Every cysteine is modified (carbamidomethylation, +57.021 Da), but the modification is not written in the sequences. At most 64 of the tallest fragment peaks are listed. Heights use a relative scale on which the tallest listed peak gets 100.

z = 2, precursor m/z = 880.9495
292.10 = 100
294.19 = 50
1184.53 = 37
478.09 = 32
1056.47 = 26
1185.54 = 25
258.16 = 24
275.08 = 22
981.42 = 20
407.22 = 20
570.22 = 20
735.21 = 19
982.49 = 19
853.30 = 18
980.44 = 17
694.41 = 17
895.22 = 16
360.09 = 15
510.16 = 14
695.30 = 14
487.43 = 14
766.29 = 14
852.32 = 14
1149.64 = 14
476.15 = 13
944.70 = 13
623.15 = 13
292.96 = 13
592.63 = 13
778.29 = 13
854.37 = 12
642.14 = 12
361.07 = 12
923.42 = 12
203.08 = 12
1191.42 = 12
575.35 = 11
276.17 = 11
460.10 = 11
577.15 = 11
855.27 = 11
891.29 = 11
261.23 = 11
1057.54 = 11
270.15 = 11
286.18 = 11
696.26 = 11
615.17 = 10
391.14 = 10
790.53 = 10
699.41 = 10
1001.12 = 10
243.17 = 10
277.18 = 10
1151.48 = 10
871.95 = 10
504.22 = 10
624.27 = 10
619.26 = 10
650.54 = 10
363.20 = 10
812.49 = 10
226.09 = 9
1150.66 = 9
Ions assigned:
- b2-17, 275.08
- b2, 292.10
- y2, 294.19
- y3, 407.22
- b3-18, 460.10
- b3, 478.09
- y4, 570.22
- b4, 577.15
- y5, 699.41
- y6, 812.49
- prec-18(2+), 871.95
- y7-18, 923.42
- y8, 1056.47
- y8 isotope, 1057.54
- y9, 1184.53
- y9 isotope, 1185.54
Interpretation: YQWVKDELEYLFK
Confidence in the match: 0.99
Theoretical neutral mass: 1759.8821 Da; Intensity explained: 40%; Source protein: 1-deoxy-D-xylulose-5-phosphate synthase (dxs, P54523); Position in protein: 197-209; Species: Bacillus subtilis; Measured neutral mass: 1759.884 Da; Residues whose order the peaks leave open: Y1-Q2, D6-E7, F12-K13

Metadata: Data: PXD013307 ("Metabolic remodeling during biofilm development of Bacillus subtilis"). Sample: Bacillus subtilis subsp. subtilis NCIB 3610 = ATCC 6051 = DSM 10. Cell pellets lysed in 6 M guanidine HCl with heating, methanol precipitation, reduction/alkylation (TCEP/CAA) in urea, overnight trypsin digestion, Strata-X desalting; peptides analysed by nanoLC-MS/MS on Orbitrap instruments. Recorded for this sample: strain: NCIB 3610; material: pellicle biofilm cells; time: 28 h. Protease used: trypsin. Fragmentation type: HCD. Expect fragment mass errors of up to 0.5 m/z.